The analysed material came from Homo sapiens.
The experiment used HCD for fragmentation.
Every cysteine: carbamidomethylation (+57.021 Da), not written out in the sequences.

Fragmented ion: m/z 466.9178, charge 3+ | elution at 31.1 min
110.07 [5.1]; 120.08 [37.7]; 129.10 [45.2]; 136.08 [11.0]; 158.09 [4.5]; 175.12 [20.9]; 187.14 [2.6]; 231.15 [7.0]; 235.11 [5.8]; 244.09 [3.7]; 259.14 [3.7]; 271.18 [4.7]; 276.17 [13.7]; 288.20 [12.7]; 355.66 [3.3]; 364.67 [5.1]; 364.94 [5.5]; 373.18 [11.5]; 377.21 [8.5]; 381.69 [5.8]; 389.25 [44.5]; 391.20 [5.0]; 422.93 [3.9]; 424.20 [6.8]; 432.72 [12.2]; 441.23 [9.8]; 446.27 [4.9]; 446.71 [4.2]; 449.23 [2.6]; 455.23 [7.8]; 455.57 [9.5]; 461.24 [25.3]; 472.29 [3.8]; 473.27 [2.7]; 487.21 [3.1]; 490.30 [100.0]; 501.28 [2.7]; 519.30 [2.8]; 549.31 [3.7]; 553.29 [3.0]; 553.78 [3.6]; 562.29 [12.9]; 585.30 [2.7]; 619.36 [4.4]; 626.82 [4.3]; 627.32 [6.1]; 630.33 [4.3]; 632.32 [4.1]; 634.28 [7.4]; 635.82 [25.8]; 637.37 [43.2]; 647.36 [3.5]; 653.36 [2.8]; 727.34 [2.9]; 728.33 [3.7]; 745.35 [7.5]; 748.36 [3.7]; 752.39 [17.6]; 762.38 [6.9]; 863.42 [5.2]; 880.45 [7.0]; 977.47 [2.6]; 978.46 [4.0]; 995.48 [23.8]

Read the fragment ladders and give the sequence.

From precursor m/z 466.9178 and charge 3+, the neutral mass comes to 1397.732 Da.

The y ladder begins at 19.018 (water plus a proton) and is read from the C-terminus:
y1 175.12: +156.10 = R
y2 288.20: +113.08 = L/I
y3 389.25: +101.05 = T
y4 490.30: +101.05 = T
y5 637.37: +147.07 = F
y6 752.39: +115.02 = D
y7 880.45: +128.06 = Q
y8 995.48: +115.03 = D
Final y -> MH+: 403.26 = a stretch of undetermined residues

With a proton (1.007) as the starting point, the b ladder from the N-terminus reads:
b2 276.17: +275.16 = possibly F + K (order not shown)
b 647.36: +371.19 = a stretch of undetermined residues
b 762.38: +115.02 = D

Across the two ladders, b 276.17 to the complement of y 995.48: 128.10 = K

Together the steps give [275.16 Da]KDQDFTTLR, with each open stretch written as its mass. Mass does not tell L from I, so L stands for either.

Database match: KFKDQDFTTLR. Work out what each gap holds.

Gap 275.16 -> KF (275.163)
The whole peptide comes to 1397.730 Da, against 1397.732 measured.

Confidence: confident
Peak annotations: 120.08 is imm F | 158.09 is y1-17 | 175.12 is y1 | 244.09 is internal DQ | 259.14 is b2-17 | 271.18 is y2-17 | 276.17 is b2 | 288.20 is y2 | 373.18 is b6-17(2+) | 381.69 is b6(2+) | 389.25 is y3 | 391.20 is internal FKD | 446.71 is b7-17(2+) | 461.24 is precursor-17(3+) | 472.29 is y4-18 | 473.27 is y4-17 | 487.21 is internal KDQD | 490.30 is y4 | 501.28 is b4-18 | 553.29 is y9-18(2+) | 553.78 is y9-17(2+) | 562.29 is y9(2+) | 619.36 is y5-18 | 626.82 is y10-18(2+) | 627.32 is y10-17(2+) | 630.33 is b5-17 | 635.82 is y10(2+) | 637.37 is y5 | 647.36 is b5 | 745.35 is b6-17 | 752.39 is y6 | 762.38 is b6 | 863.42 is y7-17 | 880.45 is y7 | 977.47 is y8-18 | 978.46 is y8-17 | 995.48 is y8